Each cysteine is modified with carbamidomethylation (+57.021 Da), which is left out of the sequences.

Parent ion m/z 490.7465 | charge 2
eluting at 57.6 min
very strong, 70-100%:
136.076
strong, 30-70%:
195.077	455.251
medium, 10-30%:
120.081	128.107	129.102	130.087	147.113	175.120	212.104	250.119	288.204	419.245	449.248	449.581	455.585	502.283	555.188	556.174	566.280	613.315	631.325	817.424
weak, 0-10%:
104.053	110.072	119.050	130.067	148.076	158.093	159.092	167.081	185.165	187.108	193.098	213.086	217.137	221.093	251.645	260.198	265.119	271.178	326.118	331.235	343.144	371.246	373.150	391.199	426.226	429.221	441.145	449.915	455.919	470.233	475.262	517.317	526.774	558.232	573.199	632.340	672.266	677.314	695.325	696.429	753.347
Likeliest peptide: YGQDWAIK
Estimated confidence: 0.99
Modifications: none; Elemental formula: C46H65N11O13; Calculated monoisotopic mass: 979.4763 Da; Precursor error: +2.2 ppm; Matched intensity: 29%; Bonds covered: 7 of 7; Species: Bombyx mori; Observed mass: 979.478 Da; Order taken from the database: none
Ions assigned: {"y1": 147.11, "y2": 260.20, "y3": 331.24, "y4": 517.32, "y5": 632.34, "y7": 817.42, "b2": 221.09, "y1-H2O": 129.10, "y1-NH3": 130.09, "a2": 193.10, "DWA internal": 373.15, "immonium Y": 136.08, "immonium W": 159.09}

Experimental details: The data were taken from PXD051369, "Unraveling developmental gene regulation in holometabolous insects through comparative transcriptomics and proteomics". Species sampled: Bombyx mori. Experimental condition: material: whole animal; time: pupa, day 3 post-pupation; stage: pupa. The digestion used trypsin. Setup: Orbitrap Exploris 480, HCD.